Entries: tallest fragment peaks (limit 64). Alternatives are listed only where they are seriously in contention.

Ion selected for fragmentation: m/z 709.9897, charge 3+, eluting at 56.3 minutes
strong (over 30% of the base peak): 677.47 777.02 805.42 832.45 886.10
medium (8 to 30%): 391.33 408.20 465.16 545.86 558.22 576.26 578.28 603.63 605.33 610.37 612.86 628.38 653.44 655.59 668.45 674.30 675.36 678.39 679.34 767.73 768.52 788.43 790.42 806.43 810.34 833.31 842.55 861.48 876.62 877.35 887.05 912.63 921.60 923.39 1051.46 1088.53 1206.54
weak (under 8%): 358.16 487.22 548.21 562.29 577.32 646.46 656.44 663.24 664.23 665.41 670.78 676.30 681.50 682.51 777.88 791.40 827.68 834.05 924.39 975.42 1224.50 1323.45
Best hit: SGAAASMPGM(+15.99)MDTVLNLGM(+15.99)NK
ID confidence: 70%
Other candidates: SGAAASMPGMM(+15.99)DTVLNLGM(+15.99)NK [30%]
The doubt is over which residue is modified.
Protein match: pyruvate, phosphate dikinase (TCDM_00696, V5BBD4); Taxon: Trypanosoma cruzi; Neutral mass: 2126.947 Da
Assigned peaks under the best match: 358.16 (b5), 408.20 (y3), 465.16 (y4), 548.21 (a7), 558.22 (b7-H2O), 562.29 (b12^2+), 576.26 (b7), 577.32 (b7 isotope), 578.28 (y5), 612.86 (b13^2+), 653.44 (b14-H2O^2+), 674.30 (y6-H2O), 777.02 (y14^2+), 788.43 (y7-NH3), 805.42 (y7), 806.43 (y7 isotope), 832.45 (b17^2+), 842.55 (y15^2+), 877.35 (b10), 886.10 (y16^2+), 921.60 (y17^2+), 1224.50 (b13), 1323.45 (b14)

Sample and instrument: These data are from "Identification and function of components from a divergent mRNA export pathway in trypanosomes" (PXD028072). Origin (species): Trypanosoma cruzi Dm28c. Recorded for this sample: strain: Dm28c; genotype: wild type. Protease for the digest: trypsin. Instrument | LTQ Orbitrap XL ETD. Expect fragment mass errors of up to 0.5 m/z.